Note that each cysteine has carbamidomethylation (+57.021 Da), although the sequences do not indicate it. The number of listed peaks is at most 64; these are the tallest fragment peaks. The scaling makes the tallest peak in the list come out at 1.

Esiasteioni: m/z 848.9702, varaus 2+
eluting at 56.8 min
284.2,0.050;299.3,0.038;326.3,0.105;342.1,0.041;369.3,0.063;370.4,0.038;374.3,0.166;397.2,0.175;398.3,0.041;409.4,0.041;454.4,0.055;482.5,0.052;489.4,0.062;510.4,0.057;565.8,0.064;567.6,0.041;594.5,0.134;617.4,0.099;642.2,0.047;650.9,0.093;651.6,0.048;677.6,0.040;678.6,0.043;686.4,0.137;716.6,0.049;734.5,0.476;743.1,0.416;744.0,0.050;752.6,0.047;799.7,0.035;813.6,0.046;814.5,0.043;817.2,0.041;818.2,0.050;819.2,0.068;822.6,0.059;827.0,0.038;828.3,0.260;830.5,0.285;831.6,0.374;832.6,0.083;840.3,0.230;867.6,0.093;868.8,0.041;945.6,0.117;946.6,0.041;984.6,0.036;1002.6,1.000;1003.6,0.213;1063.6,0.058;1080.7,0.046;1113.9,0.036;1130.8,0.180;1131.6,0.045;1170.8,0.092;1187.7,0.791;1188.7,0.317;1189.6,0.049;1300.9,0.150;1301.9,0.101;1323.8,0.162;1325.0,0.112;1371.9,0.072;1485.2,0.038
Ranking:
1. VILAIGKGDNVQDAQR, 99%
Elemental formula: C72H125N23O24
Calculated monoisotopic mass: 1695.9268 Da
Share of listed intensity explained: 73%
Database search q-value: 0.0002
Residues whose order the peaks leave open: A14-R16
Marked peaks: 326.3 [b(3)]; 369.3 [a(4)]; 374.3 [y(3)]; 397.2 [b(4)]; 398.3 [b(4) iso1]; 482.5 [a(5)]; 489.4 [y(4)]; 510.4 [b(5)]; 567.6 [b(6)]; 594.5 [y(11)²⁺]; 617.4 [y(5)]; 650.9 [y(12)²⁺]; 677.6 [b(7)-H2O]; 678.6 [b(7)-NH3]; 686.4 [y(13)²⁺]; 716.6 [y(6)]; 743.1 [y(14)²⁺]; 752.6 [b(8)]; 799.7 [y(15)²⁺]; 830.5 [y(7)]; 840.3 [parent-H2O²⁺]; 867.6 [b(9)]; 868.8 [b(9) iso1]; 945.6 [y(8)]; 946.6 [y(8) iso1]; 984.6 [y(9)-H2O]; 1002.6 [y(9)]; 1003.6 [y(9) iso1]; 1063.6 [b(11)-NH3]; 1080.7 [b(11)]; 1130.8 [y(10)]; 1131.6 [y(10) iso1]; 1187.7 [y(11)]; 1188.7 [y(11) iso1]; 1300.9 [y(12)]; 1301.9 [y(12) iso1]; 1323.8 [b(13)]; 1325.0 [b(13) iso1]; 1371.9 [y(13)]

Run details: The biological source of the sample is Staphylococcus aureus subsp. aureus str. Newman. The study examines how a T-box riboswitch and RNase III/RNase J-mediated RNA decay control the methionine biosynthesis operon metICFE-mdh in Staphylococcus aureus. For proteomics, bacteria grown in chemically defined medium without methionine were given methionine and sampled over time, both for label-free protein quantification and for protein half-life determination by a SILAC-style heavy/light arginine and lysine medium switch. The proteins underwent trypsin digestion. Fragmented using CID. Expect fragment mass errors of up to 0.5 m/z.